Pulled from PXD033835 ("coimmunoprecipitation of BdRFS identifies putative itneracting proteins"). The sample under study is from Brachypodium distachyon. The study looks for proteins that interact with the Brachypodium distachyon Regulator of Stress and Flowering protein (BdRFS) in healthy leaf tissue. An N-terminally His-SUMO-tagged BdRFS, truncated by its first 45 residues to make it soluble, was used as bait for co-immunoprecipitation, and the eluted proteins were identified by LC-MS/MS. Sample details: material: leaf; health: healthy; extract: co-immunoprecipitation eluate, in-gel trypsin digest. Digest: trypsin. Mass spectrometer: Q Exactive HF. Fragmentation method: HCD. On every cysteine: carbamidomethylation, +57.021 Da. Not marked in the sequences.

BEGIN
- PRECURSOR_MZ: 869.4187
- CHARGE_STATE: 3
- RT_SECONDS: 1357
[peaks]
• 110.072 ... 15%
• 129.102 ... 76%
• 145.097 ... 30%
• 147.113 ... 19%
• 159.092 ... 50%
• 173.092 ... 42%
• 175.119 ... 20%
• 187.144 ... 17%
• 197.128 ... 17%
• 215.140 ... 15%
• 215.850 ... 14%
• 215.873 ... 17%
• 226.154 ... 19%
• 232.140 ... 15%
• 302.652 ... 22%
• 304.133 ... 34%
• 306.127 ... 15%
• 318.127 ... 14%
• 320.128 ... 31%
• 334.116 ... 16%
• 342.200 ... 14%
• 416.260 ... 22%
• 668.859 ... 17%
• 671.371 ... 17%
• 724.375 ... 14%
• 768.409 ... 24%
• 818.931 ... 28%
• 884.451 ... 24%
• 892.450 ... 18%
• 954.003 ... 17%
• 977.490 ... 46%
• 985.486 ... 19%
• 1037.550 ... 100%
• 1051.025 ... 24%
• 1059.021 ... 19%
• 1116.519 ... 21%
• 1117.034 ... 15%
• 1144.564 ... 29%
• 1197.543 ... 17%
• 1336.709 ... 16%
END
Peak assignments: 1037.550 (y10); 159.092 (immonium W); 977.490 (y18²⁺); 173.092 (b2); 304.133 (int(MTA)); 320.128 (b3); 145.097 (a2); 818.931 (y16²⁺); 884.451 (y17²⁺); 1051.025 (y19²⁺); 768.409 (y15²⁺); 416.260 (y4); 175.119 (y1); 226.154 (int(KP)); 668.859 (y13²⁺); 1336.709 (y13); 232.140 (y2); 110.072 (immonium H); 724.375 (y14-NH3²⁺); 318.127 (int(WM))
Best hit: TAM[+15.9949]WFWMTAQGNKPSSHNVALGR
Estimated probability: 0.70
Lower-ranked matches: TAMWFWM[+15.9949]TAQGNKPSSHNVALGR (0.25)
From protein: chitinase (LOC100829018, I1I5T0); Position in protein: 161-183; Organism: Brachypodium distachyon; Precursor neutral mass: 2605.234 Da